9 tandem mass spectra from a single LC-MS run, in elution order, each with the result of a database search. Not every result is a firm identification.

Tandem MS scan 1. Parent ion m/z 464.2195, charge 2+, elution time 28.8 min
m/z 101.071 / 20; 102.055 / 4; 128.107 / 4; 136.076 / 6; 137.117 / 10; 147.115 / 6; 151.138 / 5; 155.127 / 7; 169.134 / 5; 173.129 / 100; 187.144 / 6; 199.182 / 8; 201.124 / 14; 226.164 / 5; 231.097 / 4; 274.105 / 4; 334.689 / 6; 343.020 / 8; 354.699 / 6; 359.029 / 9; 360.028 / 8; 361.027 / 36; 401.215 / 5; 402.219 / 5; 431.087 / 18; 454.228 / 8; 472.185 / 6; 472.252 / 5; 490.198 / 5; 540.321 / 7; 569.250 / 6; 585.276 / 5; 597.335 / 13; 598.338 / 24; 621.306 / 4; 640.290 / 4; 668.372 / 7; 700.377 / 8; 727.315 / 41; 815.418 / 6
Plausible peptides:
1) SISADC[+125.0477]AK[+8.0142] (90%)
Protein's organism: Homo sapiens
Neutral mass: 926.424 Da
Peak labels:
mz,ion
137.117,y1-H2O
155.127,y1
173.129,a2
201.124,b2
226.164,y2
274.105,internal SAD
569.250,y4
640.290,y5
727.315,y6

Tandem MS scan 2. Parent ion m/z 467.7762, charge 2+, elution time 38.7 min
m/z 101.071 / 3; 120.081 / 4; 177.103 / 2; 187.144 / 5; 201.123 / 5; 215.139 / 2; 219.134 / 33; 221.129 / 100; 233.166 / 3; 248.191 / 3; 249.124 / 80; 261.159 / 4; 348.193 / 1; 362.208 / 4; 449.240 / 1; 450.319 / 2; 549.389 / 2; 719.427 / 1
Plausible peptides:
1) DNGVVPVVK(+8.01) (60%)
Neutral mass: 933.538 Da
Peak labels:
mz,ion
450.319,y4
549.389,y5

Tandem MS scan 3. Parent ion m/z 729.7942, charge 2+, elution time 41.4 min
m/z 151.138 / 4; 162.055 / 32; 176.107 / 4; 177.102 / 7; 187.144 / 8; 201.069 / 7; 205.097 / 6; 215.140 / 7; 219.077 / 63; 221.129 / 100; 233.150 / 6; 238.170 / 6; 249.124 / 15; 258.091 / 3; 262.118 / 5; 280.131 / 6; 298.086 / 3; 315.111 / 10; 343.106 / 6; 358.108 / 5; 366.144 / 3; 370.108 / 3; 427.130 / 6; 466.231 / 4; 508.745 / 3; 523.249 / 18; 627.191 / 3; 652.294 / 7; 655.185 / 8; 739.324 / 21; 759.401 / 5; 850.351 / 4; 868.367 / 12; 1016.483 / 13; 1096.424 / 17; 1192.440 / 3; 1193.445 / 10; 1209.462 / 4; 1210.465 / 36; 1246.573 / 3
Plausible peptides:
1) TFNC[+125.0477]ESEGC[+125.0477]SK[+4.0251] (90%)
Protein's organism: Homo sapiens
Neutral mass: 1457.574 Da
Peak labels:
mz,ion
151.138,y1
221.129,a2
238.170,y2
249.124,b2
262.118,internal FN
315.111,internal NC[+125.0477]-CO
343.106,internal NC[+125.0477]
358.108,internal C[+125.0477]E
466.231,y3
523.249,y4
652.294,y5
739.324,y6
850.351,y7-H2O
868.367,y7
1096.424,y8
1193.445,y9-NH3
1210.465,y9

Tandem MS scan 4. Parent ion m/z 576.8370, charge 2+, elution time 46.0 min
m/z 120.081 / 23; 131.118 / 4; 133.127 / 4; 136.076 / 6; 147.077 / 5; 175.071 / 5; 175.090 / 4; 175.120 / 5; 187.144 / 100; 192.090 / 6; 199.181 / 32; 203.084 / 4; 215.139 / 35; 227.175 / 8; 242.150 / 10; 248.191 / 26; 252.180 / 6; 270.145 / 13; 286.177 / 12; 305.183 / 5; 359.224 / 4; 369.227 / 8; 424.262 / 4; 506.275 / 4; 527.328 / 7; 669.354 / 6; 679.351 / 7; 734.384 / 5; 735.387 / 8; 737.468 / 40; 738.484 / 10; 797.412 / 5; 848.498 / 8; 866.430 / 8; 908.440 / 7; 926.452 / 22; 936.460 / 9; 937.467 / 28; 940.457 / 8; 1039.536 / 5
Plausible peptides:
1) SSLQPITTLGK(+8.01) (65%)
Neutral mass: 1151.659 Da
Peak labels:
mz,ion
147.077,a2
175.071,b2
270.145,b3-H2O
424.262,y8-H2O²⁺
527.328,y5
737.468,y7
848.498,y8-NH3

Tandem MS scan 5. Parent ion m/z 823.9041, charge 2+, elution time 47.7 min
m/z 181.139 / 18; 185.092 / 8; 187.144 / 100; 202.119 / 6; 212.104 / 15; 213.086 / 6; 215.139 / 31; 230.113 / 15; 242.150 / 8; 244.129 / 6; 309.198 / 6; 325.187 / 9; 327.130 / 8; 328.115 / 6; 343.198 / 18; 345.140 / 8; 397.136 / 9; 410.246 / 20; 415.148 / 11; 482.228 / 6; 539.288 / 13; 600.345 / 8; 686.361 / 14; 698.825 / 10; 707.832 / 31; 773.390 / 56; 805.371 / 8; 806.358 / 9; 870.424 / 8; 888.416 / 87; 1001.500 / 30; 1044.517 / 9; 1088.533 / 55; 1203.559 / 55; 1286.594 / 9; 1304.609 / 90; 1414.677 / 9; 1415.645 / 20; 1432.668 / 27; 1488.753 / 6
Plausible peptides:
1) TLQTDSIDSFETQR(+6.02) (99%)
Modified residues: a heavy SILAC label on R14
Chemical formula: C62[13C]6H109N19O28
Precursor mass error: +2.8 ppm
Matched intensity: 86%
Protein's organism: Homo sapiens
Neutral mass: 1645.794 Da
Peak labels:
mz,ion
181.139,y1
187.144,a2
202.119,internal QT-CO
212.104,internal QT-H2O
215.139,b2
230.113,internal QT
242.150,internal LQ
309.198,y2
325.187,b3-H2O
327.130,internal QTD-H2O
343.198,b3
345.140,internal QTD
410.246,y3
539.288,y4
686.361,y5
707.832,y12-H2O²⁺
773.390,y6
888.416,y7
1001.500,y8
1088.533,y9
1203.559,y10
1286.594,y11-H2O
1304.609,y11
1415.645,y12-NH3
1432.668,y12

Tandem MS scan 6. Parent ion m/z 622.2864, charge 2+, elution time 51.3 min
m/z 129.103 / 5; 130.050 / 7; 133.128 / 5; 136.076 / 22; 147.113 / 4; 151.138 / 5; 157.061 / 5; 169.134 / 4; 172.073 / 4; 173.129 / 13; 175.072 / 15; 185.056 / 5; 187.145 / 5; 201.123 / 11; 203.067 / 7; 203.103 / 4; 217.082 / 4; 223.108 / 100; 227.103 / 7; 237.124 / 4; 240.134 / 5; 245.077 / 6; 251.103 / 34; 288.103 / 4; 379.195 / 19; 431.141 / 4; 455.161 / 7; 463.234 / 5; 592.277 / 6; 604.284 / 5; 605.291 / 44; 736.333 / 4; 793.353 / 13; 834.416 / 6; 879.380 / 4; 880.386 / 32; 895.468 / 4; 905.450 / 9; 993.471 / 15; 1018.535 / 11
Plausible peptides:
1) SYLSGMPEC[+125.0477]K[+4.0251] (90%)
Protein's organism: Homo sapiens
Neutral mass: 1242.558 Da
Peak labels:
mz,ion
133.128,y1-H2O
136.076,imm(Y)
151.138,y1
173.129,internal LS-CO
201.123,internal LS
223.108,a2
227.103,internal PE
251.103,b2
379.195,y2
455.161,internal PEC[+125.0477]
605.291,y4
736.333,b7
793.353,y6
880.386,y7
993.471,y8

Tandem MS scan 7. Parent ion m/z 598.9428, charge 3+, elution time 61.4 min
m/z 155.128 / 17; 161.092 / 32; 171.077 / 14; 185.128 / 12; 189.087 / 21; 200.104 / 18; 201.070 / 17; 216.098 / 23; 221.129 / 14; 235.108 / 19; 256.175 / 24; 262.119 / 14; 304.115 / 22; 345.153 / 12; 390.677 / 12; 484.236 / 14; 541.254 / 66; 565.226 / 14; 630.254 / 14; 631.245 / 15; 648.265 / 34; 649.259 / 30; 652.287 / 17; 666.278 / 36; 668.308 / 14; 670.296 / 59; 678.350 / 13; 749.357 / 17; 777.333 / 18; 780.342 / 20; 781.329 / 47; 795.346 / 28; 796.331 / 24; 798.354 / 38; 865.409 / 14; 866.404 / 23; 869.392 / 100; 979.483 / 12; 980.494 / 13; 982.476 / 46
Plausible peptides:
1) TSDFNTFLAQEGC[+125.0477]TK[+8.0142] (90%)
Protein's organism: Homo sapiens
Neutral mass: 1793.807 Da
Peak labels:
mz,ion
155.128,y1
161.092,a2
171.077,b2-H2O
185.128,internal LA
189.087,b2
200.104,internal AQ
216.098,internal NT
256.175,y2
262.119,internal FN
304.115,b3
390.677,y6-H2O²⁺
484.236,y3
541.254,y4
565.226,b5
648.265,b6-H2O
652.287,y5-H2O
666.278,b6
670.296,y5
780.342,y6-H2O
781.329,y6-NH3
798.354,y6
869.392,y7
982.476,y8

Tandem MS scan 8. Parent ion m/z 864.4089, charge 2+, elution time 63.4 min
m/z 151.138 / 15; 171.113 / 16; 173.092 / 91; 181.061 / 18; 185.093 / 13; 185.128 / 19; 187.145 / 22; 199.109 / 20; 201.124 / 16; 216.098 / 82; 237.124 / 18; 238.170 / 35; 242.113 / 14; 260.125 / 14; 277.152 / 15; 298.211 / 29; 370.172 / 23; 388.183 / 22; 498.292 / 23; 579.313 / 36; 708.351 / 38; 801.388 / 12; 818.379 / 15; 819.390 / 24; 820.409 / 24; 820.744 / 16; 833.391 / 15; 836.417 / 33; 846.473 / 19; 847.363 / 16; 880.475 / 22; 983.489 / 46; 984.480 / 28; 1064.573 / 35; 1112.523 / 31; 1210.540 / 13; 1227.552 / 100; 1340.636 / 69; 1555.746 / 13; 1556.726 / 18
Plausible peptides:
1) TASQLDEFQEC[+125.0477]LSK[+4.0251] (90%)
Protein's organism: Homo sapiens
Neutral mass: 1726.803 Da
Peak labels:
mz,ion
151.138,y1
173.092,b2
201.124,internal LS
216.098,internal SQ
238.170,y2
242.113,b3-H2O
260.125,b3
370.172,b4-H2O
388.183,b4
579.313,y4
708.351,y5
819.390,y6-NH3
836.417,y6
983.489,y7
1112.523,y8
1210.540,y9-NH3
1227.552,y9
1340.636,y10

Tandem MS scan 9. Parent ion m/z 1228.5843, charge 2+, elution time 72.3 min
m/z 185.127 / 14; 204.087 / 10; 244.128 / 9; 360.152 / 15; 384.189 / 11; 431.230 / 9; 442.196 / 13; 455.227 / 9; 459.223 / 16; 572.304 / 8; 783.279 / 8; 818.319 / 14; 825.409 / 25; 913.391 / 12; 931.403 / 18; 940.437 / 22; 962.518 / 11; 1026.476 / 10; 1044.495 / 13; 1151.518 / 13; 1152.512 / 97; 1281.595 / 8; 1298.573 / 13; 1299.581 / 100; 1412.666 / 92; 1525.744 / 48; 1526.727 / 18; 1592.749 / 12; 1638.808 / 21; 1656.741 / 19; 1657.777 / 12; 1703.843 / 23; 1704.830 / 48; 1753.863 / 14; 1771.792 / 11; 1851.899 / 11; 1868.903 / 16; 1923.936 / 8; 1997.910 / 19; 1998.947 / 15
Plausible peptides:
1) TSGNVEDDLIIFPDDC[+125.0477]EFK[+8.0142]R[+10.0083] (90%)
Protein's organism: Homo sapiens
Neutral mass: 2455.154 Da
Peak labels:
mz,ion
185.127,y1
360.152,b4
442.196,b5-NH3
459.223,b5
818.319,b8
825.409,y5
913.391,b9-H2O
931.403,b9
940.437,y6
1026.476,b10-H2O
1044.495,b10
1152.512,y8
1299.581,y9
1412.666,y10
1525.744,y11
1753.863,y13
1868.903,y14
1997.910,y15

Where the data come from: Source species: Homo sapiens. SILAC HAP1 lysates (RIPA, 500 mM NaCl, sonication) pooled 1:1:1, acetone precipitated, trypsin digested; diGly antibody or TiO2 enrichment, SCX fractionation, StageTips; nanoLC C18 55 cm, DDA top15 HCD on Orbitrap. Experimental condition: strain: HAP1; material: cells; dose: 5 µM; time: 4 hours; extract: diGly (ubiquitin remnant) peptide enrichment. Enzyme: trypsin. The instrument was Q Exactive Plus, and the fragmentation method was HCD.